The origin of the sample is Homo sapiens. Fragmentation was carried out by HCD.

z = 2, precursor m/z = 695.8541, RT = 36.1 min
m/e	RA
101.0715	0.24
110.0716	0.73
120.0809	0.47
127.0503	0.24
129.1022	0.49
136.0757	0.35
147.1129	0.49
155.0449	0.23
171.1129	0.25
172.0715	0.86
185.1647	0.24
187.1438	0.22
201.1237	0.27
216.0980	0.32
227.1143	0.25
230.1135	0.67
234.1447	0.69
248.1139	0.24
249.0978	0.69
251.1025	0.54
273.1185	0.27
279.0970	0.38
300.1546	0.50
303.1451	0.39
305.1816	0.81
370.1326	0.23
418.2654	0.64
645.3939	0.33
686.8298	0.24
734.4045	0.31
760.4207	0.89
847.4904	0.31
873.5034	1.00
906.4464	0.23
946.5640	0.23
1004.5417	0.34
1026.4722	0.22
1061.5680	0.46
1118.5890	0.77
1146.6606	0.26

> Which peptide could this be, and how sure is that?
{"GNTGGMLDNILASK": 0.99}

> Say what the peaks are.
147.1129 = y1 +K; 234.1447 = y2 +S; 305.1816 = y3 +A; 418.2654 = y4 +L; 645.3939 = y6 +NI; 760.4207 = y7 +D; 873.5034 = y8 +L; 1004.5417 = y9 +M; 1061.5680 = y10 +G; 1118.5890 = y11 +G; 172.0715 = b2 +GN; 273.1185 = b3 +T; 129.1022 = y1-H2O; 155.0449 = b2-NH3; 370.1326 = b5-NH3; 216.0980 = internal-NT

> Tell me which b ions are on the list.
b2 and b3.

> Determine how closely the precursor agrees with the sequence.
The theoretical m/z is 695.8534, which gives an error of +1.0 ppm.

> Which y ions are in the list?
y1, y2, y3, y4, y6, y7, y8, y9, y10 and y11.

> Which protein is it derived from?
ATP-citrate synthase (ACLY, P53396), residues 637 to 650.